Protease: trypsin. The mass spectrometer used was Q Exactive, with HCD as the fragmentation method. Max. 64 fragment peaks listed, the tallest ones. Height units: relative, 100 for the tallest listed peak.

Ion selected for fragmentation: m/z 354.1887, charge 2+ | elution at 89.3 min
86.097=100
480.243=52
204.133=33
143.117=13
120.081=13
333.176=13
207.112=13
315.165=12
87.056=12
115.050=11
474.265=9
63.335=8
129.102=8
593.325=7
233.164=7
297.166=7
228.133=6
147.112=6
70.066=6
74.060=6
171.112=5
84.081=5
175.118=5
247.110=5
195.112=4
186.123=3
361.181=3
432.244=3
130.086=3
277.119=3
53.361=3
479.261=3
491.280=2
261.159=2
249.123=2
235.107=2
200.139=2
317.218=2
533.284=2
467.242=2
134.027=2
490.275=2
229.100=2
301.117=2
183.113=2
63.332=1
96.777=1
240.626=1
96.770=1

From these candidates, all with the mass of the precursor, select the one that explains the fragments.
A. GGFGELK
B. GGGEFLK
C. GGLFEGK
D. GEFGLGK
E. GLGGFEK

C, peptide GGLFEGK. Matched b and y ions stand at 4 for A, 5 for B, 9 for C, 4 for D and 5 for E.

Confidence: 0.98
Identified fragments: imm. K-NH3 (84.081) | imm. L/I (86.097) | a2+ (87.056) | b2+ (115.050) | imm. F (120.081) | y1-H2O+ (129.102) | y1-NH3+ (130.086) | GL-CO internal (143.117) | y1+ (147.112) | GL internal (171.112) | y2-H2O+ (186.123) | a3+ (200.139) | y2+ (204.133) | b3+ (228.133) | LF-CO internal (233.164) | y4++ (240.626) | FE-CO internal (249.123) | LF internal (261.159) | FE internal (277.119) | y5++ (297.166) | y3-H2O+ (315.165) | y3+ (333.176) | y4+ (480.243) | y5+ (593.325)